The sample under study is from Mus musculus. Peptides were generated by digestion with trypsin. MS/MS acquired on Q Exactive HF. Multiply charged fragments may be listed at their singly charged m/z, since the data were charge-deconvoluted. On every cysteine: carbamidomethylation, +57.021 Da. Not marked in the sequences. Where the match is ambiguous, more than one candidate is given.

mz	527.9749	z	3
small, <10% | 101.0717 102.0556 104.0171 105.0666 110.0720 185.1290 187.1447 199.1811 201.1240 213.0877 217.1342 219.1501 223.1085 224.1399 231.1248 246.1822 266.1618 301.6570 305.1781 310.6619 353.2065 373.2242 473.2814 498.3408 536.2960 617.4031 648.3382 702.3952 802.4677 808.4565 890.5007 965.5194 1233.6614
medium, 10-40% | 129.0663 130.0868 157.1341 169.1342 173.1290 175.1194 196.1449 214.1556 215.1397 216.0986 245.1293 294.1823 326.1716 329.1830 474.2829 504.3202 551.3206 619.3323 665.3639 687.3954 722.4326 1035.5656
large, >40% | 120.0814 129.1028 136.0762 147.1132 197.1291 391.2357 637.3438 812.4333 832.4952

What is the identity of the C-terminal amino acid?
K, that is, lysine.

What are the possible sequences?
KHGVNTISQIIPFK
P(correct): 0.99
Also possible: nothing close

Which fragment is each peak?
101.07 Q immonium, 110.07 H immonium, 120.08 F immonium, 129.10 y1-H2O, 130.09 y1-NH3, 147.11 y1, 173.13 internal IS-CO, 187.14 internal TI-CO, 197.13 internal TI-H2O, 201.12 internal IS, 215.14 internal TI, 216.10 internal NT, 217.13 internal PF-CO, 245.13 internal PF, 266.16 b2, 294.18 y2, 310.66 b6-NH3²⁺, 329.18 internal NTI, 373.22 y3-H2O, 391.24 y3, 504.32 y4, 536.30 b5, 617.40 y5, 619.33 b6-H2O, 637.34 b6, 832.50 y7, 965.52 b9